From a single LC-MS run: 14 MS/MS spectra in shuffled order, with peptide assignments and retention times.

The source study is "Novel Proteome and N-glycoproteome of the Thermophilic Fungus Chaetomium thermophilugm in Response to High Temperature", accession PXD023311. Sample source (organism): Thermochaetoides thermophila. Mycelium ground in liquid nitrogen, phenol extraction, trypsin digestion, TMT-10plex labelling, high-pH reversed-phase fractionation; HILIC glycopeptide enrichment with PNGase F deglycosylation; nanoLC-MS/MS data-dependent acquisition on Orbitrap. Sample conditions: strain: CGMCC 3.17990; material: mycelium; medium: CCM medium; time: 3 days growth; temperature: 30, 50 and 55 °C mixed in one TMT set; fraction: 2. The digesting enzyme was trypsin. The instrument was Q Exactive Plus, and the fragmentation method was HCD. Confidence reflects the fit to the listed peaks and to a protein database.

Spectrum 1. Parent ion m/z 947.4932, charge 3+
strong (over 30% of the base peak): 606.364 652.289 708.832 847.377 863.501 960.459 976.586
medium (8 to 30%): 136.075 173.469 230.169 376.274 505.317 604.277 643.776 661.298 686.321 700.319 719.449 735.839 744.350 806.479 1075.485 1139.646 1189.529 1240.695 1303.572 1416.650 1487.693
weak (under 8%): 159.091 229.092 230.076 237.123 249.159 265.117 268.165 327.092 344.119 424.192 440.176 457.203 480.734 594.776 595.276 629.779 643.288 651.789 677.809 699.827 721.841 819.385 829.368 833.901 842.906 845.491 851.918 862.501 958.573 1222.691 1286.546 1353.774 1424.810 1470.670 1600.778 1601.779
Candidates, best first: {"[+229.1629]-DGSDGWLDNNLAITYIGSITEK[+229.1629]": "99%"}
Peaks accounted for:
y6	863.501
y3	606.364
b6	847.377
y7	976.586
b7	960.459
y1	376.274
y9	1240.695
y5	806.479
b10	1303.572
b8	1075.485
y2	505.317
b12	1487.693
y4	719.449
y8	1139.646
b9	1189.529
b4	604.277
b11	1416.650
immonium Y	136.075
cleaved tag	230.169
b5	661.298
y10	1353.774
y6-18	845.491
int LDNN	457.203
a6	819.385
int DNN	344.119
int TY	265.117
b13 13C	1601.779
b5-18	643.288
int TY-28	237.123
b10-17	1286.546
b13	1600.778
y11	1424.810
int NN	229.092
immonium W	159.091
y9-18	1222.691
int DN	230.076
b12-17	1470.670
b6-18	829.368
y7-18	958.573
Eluted at 35.0 min

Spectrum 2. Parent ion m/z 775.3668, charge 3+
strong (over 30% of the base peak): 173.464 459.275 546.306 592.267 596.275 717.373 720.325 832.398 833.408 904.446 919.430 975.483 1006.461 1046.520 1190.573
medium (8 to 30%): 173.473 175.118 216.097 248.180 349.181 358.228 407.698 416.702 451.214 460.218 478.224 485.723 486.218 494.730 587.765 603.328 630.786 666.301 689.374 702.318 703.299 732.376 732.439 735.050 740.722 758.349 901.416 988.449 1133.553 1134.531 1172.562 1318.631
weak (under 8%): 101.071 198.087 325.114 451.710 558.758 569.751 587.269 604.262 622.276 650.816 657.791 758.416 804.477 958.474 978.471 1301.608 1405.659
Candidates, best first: {"[+229.1629]-GATSGNDSSQGSAAAIQNESSR": "99%"}
Peaks accounted for:
y7	833.408
y9	975.483
y8	904.446
b7	832.398
y12	1190.573
y6	720.325
b8	919.430
y10	1046.520
b9	1006.461
y5	592.267
b6	717.373
b3	459.275
b4	546.306
y11	1133.553
y4-18	460.218
b5	603.328
b9-18	988.449
y3	349.181
b8-18	901.416
a6	689.374
y13	1318.631
int SQ	216.097
y1	175.118
y6-18	702.318
y6-17	703.299
y4	478.224
y12-18	1172.562
b2	358.228
int SQ-18	198.087
immonium Q	101.071
a9	978.471
y14	1405.659
y13-18^2	650.816
y13-17	1301.608
Eluted at 9.3 min

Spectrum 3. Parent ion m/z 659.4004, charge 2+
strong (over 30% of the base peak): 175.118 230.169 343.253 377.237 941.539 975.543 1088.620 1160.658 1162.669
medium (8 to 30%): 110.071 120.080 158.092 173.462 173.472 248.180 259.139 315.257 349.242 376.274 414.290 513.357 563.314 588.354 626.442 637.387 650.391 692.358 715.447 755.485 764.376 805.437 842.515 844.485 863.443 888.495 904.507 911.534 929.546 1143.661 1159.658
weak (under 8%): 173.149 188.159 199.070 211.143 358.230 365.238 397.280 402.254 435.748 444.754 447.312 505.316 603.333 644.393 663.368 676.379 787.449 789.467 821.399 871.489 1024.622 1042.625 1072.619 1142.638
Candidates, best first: {"[+229.1629]-LAVLESSLTR": "99%"}
Peaks accounted for:
cleaved tag	230.169
y9	975.543
y1	175.118
b1	343.253
b5	755.485
prec-18^2	650.391
y8	904.507
b3	513.357
y7	805.437
y5	563.314
b2	414.290
b4	626.442
b7	929.546
y2-17	259.139
a1	315.257
b7-18	911.534
y1-17	158.092
b6	842.515
y6	692.358
b8-18	1024.622
b8	1042.625
Likely interfering peptide: [+229.1629]-FPELATIAAR/2 at m/z 659.39, with b3 603.333, y7 715.447, b5 787.449, y8 844.485, b6 888.495, y9 941.539, b8 1072.619, b9 1143.661
Eluted at 28.0 min

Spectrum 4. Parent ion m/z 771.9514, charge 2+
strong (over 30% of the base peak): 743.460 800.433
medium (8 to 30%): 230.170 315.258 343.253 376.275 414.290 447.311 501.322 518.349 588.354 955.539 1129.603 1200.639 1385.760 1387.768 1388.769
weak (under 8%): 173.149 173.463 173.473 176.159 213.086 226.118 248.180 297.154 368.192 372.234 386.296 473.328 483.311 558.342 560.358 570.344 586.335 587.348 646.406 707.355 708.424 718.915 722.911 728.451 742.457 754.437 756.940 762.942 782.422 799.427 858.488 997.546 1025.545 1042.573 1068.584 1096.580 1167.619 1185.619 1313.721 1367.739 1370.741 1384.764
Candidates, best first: {"[+229.1629]-LASSPDPQAAK[+229.1629]": "90%"}
Peaks accounted for:
y5	743.460
b6	800.433
cleaved tag	230.170
b4	588.354
y7	955.539
b1	343.253
b3	501.322
y1	376.275
b2	414.290
y10	1200.639
y2	447.311
y3	518.349
y9	1129.603
a1	315.258
prec-18^2	762.942
y8	1042.573
b9	1096.580
b10	1167.619
a4	560.358
b8	1025.545
b4-18	570.344
a2	386.296
y6	858.488
a3	473.328
y4	646.406
y5^2	372.234
int PQA	297.154
int PQ	226.118
b6-18	782.422
a9	1068.584
int PD	213.086
a8	997.546
int PQAA	368.192
b3-18	483.311
Eluted at 14.1 min

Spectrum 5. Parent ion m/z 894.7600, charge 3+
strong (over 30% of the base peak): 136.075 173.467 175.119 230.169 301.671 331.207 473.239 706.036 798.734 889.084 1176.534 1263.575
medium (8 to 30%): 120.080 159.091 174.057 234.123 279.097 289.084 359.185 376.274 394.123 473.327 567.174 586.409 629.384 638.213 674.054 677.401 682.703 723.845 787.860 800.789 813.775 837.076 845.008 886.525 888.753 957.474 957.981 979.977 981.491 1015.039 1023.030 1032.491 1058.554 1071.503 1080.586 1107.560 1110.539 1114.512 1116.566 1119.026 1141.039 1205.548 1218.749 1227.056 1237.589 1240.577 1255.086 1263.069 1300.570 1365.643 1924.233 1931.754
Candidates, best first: {"[+42.0106]-MDYDALK[+229.1629]EQWGEVEDRDGVR": "99%"}
Peaks accounted for:
y3	331.207
y18^3	798.734
b17^2	1176.534
y5^2	301.671
cleaved tag	230.169
y1	175.119
immonium Y	136.075
prec-17^3	889.084
y8^2	473.239
y10-17	1114.512
int DYD	394.123
y6^2	359.185
b1	174.057
immonium W	159.091
b2	289.084
b4	567.174
b8	1237.589
prec-18^3	888.753
y14-17^2	957.981
y13^2	787.860
int DY	279.097
b16^2	1119.026
b5	638.213
y15^2	1023.030
b9	1365.643
y19^3	837.076
y16^2	1058.554
y14-18^2	957.474
y17-17^2	1107.560
Eluted at 29.6 min

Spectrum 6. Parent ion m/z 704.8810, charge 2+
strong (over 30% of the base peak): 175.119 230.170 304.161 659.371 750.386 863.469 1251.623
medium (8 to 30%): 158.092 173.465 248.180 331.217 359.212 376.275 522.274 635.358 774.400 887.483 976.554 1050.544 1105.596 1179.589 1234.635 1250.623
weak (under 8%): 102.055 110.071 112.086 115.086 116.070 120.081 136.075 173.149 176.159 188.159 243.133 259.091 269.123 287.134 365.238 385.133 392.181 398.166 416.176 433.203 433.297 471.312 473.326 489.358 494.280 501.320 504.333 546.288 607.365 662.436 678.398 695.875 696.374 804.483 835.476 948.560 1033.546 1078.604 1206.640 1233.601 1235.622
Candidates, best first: {"[+229.1629]-EYLDLIEER": "99%"}
Peaks accounted for:
b4	750.386
y5	659.371
y2	304.161
b5	863.469
y1	175.119
cleaved tag	230.170
b6	976.554
b7	1105.596
y8	1050.544
b1	359.212
b2	522.274
b8	1234.635
a1	331.217
y7	887.483
b3	635.358
y1-17	158.092
y6	774.400
y2-17	287.134
immonium Y	136.075
prec-18^2 13C	696.374
a2	494.280
prec-18^2	695.875
y3	433.203
a5	835.476
immonium R-17	112.086
immonium E	102.055
y4	546.288
y3-17	416.176
int EE	259.091
int YLD	392.181
a6	948.560
a8	1206.640
a3	607.365
int IE	243.133
Eluted at 27.9 min

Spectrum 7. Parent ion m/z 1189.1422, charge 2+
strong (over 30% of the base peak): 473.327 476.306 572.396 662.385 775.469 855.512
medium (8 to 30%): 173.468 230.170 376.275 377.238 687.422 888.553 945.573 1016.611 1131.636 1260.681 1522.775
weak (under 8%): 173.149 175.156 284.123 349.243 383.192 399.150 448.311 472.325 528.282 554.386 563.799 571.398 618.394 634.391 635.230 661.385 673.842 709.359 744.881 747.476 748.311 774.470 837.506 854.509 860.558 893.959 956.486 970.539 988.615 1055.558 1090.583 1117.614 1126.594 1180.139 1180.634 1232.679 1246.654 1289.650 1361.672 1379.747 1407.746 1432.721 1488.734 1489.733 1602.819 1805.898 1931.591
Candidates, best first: {"[+229.1629]-FVWLLGADEFDPADVPK[+229.1629]": "99%"}
Peaks accounted for:
y2	473.327
y6	855.512
b4	775.469
b3	662.385
y3	572.396
b2	476.306
b5	888.553
b1	377.238
cleaved tag	230.170
b11	1522.775
b8	1131.636
y1	376.275
b6	945.573
b7	1016.611
y4	687.422
b9	1260.681
a3	634.391
y12	1489.733
a4	747.476
int DPA	284.123
a2	448.311
a1	349.243
y7	970.539
prec-17^2	1180.634
y13	1602.819
b10	1407.746
y10	1361.672
y9	1246.654
y8	1117.614
y3-18	554.386
y11	1432.721
b14	1805.898
int DPAD	399.150
a7	988.615
a5	860.558
prec-18^2	1180.139
y6-18	837.506
a10	1379.747
a9	1232.679
int PADV	383.192
Eluted at 36.1 min

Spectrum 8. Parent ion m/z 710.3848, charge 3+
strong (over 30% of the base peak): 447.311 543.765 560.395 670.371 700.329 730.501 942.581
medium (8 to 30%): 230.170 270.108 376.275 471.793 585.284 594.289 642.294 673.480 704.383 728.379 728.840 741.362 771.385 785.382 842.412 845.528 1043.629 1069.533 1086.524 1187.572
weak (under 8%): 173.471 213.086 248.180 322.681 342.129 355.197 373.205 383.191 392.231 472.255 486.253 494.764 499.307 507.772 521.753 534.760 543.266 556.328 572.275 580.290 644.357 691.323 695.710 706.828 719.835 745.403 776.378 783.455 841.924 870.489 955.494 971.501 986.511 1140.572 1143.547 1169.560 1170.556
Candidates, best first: {"[+229.1629]-REETPEDTPDGLLAK[+229.1629]": "99%"}
Peaks accounted for:
b7^2	543.765
y2	447.311
y3	560.395
y5	730.501
b10^2	700.329
y7	942.581
b11^2	728.840
b7	1086.524
y1	376.275
b8^2	594.289
b12^2	785.382
y6	845.528
y8	1043.629
b8	1187.572
prec-18^3	704.383
cleaved tag	230.170
int PDG	270.108
b8-18^2	585.284
b4-17	728.379
y7^2	471.793
y4	673.480
b6^2	486.253
b13^2	841.924
int PDGL	383.191
b4	745.403
b4^2	373.205
b8-17	1170.556
b8-18	1169.560
b3^2	322.681
int PD	213.086
b6	971.501
b7-18^2	534.760
int PED	342.129
b10-18^2	691.323
b3	644.357
b11-18^2	719.835
b12-18^2	776.378
Eluted at 18.3 min

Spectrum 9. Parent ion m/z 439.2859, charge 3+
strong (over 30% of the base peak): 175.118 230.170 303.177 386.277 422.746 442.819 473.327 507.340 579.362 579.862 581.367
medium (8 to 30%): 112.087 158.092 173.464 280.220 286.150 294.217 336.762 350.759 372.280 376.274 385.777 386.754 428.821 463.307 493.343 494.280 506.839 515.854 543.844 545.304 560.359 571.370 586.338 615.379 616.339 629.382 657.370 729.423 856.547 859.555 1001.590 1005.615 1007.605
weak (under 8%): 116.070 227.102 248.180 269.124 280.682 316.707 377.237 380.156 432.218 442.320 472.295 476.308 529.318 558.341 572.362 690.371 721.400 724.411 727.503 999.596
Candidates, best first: {"[+229.1629]-K[+229.1629]LALEQR": "99%"}
Peaks accounted for:
b5^2	507.340
y2	303.177
b3^2	386.277
cleaved tag	230.170
y1	175.118
b4^2	442.819
y6	729.423
b1^2	294.217
b2^2	350.759
y5	616.339
y4	545.304
y2-17	286.150
b6^2	571.370
y1-17	158.092
immonium R-17	112.087
y3	432.218
Eluted at 13.3 min

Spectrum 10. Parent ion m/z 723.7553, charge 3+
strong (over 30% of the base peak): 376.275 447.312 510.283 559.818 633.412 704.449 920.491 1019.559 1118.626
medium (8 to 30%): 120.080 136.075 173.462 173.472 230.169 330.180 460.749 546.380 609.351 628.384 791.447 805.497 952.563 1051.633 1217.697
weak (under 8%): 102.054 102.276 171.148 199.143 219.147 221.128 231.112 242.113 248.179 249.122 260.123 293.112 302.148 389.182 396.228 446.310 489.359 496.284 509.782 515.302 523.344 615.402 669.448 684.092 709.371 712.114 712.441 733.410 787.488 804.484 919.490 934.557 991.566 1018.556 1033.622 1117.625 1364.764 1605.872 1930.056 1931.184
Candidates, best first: {"[+229.1629]-VGELYEVVVFTASVAK[+229.1629]": "99%"}
Peaks accounted for:
b6	920.491
y2	447.312
b7	1019.559
b8	1118.626
y4	633.412
y1	376.275
y5	704.449
y6	805.497
b9	1217.697
y3	546.380
y7	952.563
b5	791.447
b4	628.384
immonium F	120.080
immonium Y	136.075
y8	1051.633
cleaved tag	230.169
b3	515.302
int FT	249.122
int FT-18	231.112
immonium E	102.054
y7-18	934.557
int YE	293.112
int FT-28	221.128
y8-18	1033.622
int TAS-18	242.113
int VV	199.143
b10	1364.764
int VV-28	171.148
y6-18	787.488
y4-18	615.402
a7	991.566
b13-18	1605.872
int TAS	260.123
Eluted at 37.1 min

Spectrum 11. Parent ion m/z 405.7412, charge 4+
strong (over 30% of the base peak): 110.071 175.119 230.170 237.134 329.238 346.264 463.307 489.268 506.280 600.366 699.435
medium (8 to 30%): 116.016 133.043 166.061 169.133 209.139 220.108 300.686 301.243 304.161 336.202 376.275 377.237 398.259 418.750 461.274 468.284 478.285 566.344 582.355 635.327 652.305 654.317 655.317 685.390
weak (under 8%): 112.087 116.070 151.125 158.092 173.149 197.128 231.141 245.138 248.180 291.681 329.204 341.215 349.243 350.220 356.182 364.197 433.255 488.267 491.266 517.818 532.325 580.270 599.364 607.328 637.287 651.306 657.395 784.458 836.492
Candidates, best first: {"[+229.1629]-VC[+57.0215]PVVHVHSK[+229.1629]": "99%"}
Peaks accounted for:
b2	489.268
y3	600.366
b1	329.238
int VH	237.134
y2	463.307
cleaved tag	230.170
y4	699.435
immonium H	110.071
int VVH	336.202
int VH-28	209.139
y1	376.275
immonium C(cam)	133.043
y5^2	418.750
a1	301.243
y6^2	468.284
int PV-28	169.133
a2	461.274
y3^2	300.686
y3-18	582.355
b4	685.390
y8^2	566.344
int PVVH	433.255
int PVVHV	532.325
y4^2	350.220
b5	784.458
a4	657.395
y3-18^2	291.681
int PV	197.128
y7^2	517.818
y5	836.492
y4-18^2	341.215
Eluted at 10.8 min

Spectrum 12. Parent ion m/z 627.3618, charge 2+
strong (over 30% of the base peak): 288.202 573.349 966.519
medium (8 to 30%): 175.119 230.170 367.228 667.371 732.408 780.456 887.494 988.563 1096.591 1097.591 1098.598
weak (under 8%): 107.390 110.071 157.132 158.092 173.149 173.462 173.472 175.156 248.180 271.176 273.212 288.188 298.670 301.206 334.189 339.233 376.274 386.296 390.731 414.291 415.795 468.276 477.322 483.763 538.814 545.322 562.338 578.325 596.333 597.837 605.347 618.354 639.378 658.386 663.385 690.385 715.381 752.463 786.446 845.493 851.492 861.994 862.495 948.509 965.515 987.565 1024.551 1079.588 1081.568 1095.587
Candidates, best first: {"[+229.1629]-HTQALADLR": "99%"}
Peaks accounted for:
y2	288.202
b7	966.519
cleaved tag	230.170
y8	887.494
y1	175.119
b1	367.228
b4	667.371
b5	780.456
b3	596.333
prec-18^2	618.354
b6	851.492
b4^2	334.189
b7^2	483.763
y2-17	271.176
b7-18	948.509
b2	468.276
a1	339.233
y7	786.446
y6	658.386
y1-17	158.092
immonium H	110.071
a5	752.463
b5^2	390.731
a4	639.378
b3-18	578.325
Eluted at 11.7 min

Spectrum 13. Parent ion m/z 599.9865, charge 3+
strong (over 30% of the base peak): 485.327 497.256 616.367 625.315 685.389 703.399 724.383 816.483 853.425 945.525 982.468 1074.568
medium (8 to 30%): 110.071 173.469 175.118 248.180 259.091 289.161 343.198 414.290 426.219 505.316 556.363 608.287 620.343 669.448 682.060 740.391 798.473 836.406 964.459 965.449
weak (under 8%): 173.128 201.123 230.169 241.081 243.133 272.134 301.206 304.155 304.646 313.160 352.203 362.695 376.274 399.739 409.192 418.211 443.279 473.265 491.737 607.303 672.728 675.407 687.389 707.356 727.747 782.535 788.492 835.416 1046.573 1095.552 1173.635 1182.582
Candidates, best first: {"[+229.1629]-ALAMSLEEVQAHNR": "99%"}
Peaks accounted for:
b5	703.399
y5	625.315
b4	616.367
y7	853.425
b3	485.327
y8	982.468
b5-18	685.389
y4	497.256
y6	724.383
b7	945.525
b6	816.483
b8	1074.568
y3	426.219
b2	414.290
y5-17	608.287
b6-18	798.473
immonium H	110.071
int EE	259.091
y2	289.161
y8-18	964.459
y1	175.118
y8-17	965.449
y7-17	836.406
int SL-28	173.128
y6^2	362.695
y10	1182.582
y7-18	835.416
cleaved tag	230.169
int SL	201.123
a5	675.407
y9	1095.552
y5-17^2	304.646
b1	301.206
int LE	243.133
b9	1173.635
a6	788.492
y6-17	707.356
y3-17	409.192
int EE-18	241.081
a8	1046.573
y5^2	313.160
y7-18^2	418.211
y8^2	491.737
y2-17	272.134
Eluted at 22.1 min

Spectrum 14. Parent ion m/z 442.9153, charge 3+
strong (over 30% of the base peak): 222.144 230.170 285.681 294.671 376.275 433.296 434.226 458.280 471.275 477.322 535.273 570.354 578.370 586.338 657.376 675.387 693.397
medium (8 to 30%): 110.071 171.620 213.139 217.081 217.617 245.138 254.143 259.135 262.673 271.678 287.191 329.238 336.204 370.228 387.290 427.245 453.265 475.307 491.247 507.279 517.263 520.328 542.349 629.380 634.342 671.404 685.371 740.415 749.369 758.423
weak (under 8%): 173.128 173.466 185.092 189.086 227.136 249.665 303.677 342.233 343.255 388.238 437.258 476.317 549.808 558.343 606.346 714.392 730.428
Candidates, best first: {"[+229.1629]-GM[+15.9949]TVDTTK[+229.1629]": "99%"}
Peaks accounted for:
y4	693.397
b3	535.273
y1	376.275
y2	477.322
y3	578.370
b2	434.226
cleaved tag	230.170
y4-18	675.387
b3-64	471.275
a3	507.279
b3-18	517.263
b5-64	685.371
b1	287.191
b2-64	370.228
b5	749.369
b4	634.342
a4	606.346
Eluted at 9.7 min